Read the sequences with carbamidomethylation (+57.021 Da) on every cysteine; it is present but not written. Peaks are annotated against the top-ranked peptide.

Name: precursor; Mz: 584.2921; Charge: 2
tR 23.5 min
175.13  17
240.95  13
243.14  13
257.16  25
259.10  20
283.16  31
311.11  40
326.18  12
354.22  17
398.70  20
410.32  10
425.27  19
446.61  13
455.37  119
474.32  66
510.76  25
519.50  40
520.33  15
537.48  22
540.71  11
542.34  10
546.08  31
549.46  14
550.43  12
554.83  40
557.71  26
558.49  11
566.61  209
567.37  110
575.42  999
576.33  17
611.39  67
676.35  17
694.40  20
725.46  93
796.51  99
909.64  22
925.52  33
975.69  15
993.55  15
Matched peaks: 474.32 [y4] | 611.39 [y5] | 725.46 [y6] | 796.51 [y7] | 398.70 [y7 2+] | 909.64 [y8] | 455.37 [y8 2+] | 259.10 [b2] | 694.40 [b6] | 993.55 [b9] | 676.35 [b6-H2O] | 575.42 [p-H2O 2+]
Potential peptides:
  EEIANHGLER [99%]
Modified residues: none
Intensity explained: 65%
Organism: Bacillus subtilis
Precursor neutral mass: 1166.570 Da
Stretches of unproven order: G7-E9

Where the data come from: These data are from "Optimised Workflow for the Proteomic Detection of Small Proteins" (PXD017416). organism=Bacillus subtilis subsp. subtilis str. 168. Recorded for this sample: strain: 168 trp+; material: cells; extract: trypsin digest; method: LTQ Orbitrap Elite, CID. The sample was digested using trypsin. These are CID spectra. The fragment scans are low resolution (about ±0.5 m/z).